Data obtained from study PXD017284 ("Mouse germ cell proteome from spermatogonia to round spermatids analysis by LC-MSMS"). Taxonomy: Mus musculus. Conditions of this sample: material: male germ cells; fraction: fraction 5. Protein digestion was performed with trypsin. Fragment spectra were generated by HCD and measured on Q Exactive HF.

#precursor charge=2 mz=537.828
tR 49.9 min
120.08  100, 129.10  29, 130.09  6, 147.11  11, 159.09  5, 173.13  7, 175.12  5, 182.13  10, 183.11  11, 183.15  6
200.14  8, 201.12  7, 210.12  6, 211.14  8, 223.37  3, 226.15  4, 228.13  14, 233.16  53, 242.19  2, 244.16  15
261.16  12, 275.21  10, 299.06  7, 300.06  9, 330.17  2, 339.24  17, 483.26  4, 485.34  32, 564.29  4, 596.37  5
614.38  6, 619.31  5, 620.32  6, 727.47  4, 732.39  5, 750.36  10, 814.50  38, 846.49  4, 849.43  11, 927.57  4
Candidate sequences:
  FLSLEPLKK | almost certain, 99%
Formula: C52H87N11O13
Monoisotopic mass: 1073.6485 Da
Bonds covered: 7 of 8
From protein: G1/S-specific cyclin-D1 (Ccnd1, P25322)
Position in protein: 88-96
Taxon: Mus musculus
Precursor neutral mass: 1073.641 Da
Peak identities: 120.08 -> imm F, 129.10 -> y1-H2O, 130.09 -> y1-NH3, 147.11 -> y1, 173.13 -> internal-LS-CO, 183.11 -> internal-LS-H2O, 183.15 -> internal-PL-CO, 201.12 -> internal-LS, 211.14 -> internal-PL, 233.16 -> a2, 242.19 -> internal-LK, 261.16 -> b2, 275.21 -> y2, 339.24 -> internal-PLK, 485.34 -> y4, 596.37 -> y5-H2O, 614.38 -> y5, 727.47 -> y6, 814.50 -> y7, 927.57 -> y8